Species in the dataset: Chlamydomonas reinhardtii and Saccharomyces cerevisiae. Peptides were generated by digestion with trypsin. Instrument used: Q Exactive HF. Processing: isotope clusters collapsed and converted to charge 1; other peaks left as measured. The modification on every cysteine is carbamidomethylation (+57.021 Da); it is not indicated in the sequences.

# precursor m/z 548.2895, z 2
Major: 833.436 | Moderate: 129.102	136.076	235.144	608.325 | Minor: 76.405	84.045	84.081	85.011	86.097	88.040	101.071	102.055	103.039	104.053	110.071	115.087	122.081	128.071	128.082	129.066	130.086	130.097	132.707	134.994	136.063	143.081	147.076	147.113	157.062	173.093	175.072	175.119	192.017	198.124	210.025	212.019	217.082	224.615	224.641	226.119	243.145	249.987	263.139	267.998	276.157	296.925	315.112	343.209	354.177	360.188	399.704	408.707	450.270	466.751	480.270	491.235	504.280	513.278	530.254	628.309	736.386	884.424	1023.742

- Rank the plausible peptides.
  YVPQQHPAR
Estimated probability: 99%

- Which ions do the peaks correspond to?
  [(833.436, "y7"), (235.144, "a2"), (136.076, "imm(Y)"), (608.325, "y5"), (175.119, "y1"), (226.119, "internal PQ"), (480.270, "y4"), (343.209, "y3"), (354.177, "internal PQQ"), (110.071, "imm(H)"), (491.235, "internal PQQH"), (736.386, "y6"), (263.139, "b2"), (408.707, "y7-NH3^2+"), (84.045, "imm(Q-NH3)"), (198.124, "internal PQ-CO"), (360.188, "b3"), (101.071, "imm(Q)")]

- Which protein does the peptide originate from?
  Phenylalanine--tRNA ligase alpha subunit (FRS2, P15625, Saccharomyces cerevisiae), residues 266 to 274.

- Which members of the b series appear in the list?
  b2 and b3.

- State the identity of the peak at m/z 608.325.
  At m/z 608.325 the ion is y5, which denotes the last 5 residues (QHPAR), charge 1+.